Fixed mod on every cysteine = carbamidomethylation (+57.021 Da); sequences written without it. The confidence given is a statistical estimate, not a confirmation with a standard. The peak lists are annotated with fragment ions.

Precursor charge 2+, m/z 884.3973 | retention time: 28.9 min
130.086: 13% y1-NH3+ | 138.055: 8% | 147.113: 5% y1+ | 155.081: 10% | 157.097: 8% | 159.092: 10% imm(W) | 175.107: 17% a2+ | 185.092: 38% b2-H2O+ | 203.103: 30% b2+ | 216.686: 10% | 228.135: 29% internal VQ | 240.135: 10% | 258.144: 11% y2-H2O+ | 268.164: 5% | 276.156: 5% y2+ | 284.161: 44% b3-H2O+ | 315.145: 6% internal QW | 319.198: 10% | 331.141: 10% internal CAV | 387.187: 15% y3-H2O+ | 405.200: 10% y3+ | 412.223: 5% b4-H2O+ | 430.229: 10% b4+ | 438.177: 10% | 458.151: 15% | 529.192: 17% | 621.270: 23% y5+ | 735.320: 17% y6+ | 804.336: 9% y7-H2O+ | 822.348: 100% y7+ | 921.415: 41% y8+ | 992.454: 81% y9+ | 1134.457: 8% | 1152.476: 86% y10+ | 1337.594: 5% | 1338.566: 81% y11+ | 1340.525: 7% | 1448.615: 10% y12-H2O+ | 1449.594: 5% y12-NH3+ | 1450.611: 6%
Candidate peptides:
1) TTVQWCAVSNSEEEK [99%]
Molecular formula: C73H114N20O29S; Monoisotopic mass: 1766.7781 Da; Error: +1.1 ppm; Backbone bonds with an ion: 11 of 14; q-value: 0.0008; Measured neutral mass: 1766.780 Da; Specificity: one end was not made by the enzyme

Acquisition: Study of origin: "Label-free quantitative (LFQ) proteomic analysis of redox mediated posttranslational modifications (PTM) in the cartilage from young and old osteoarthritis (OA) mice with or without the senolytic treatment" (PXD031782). The sample was taken from Mus musculus. Conditions of this sample: strain: C57BL/6; material: knee joint cartilage; health: osteoarthritis (anterior cruciate ligament transection). Digestion protease: trypsin. Instrument used: Q Exactive HF.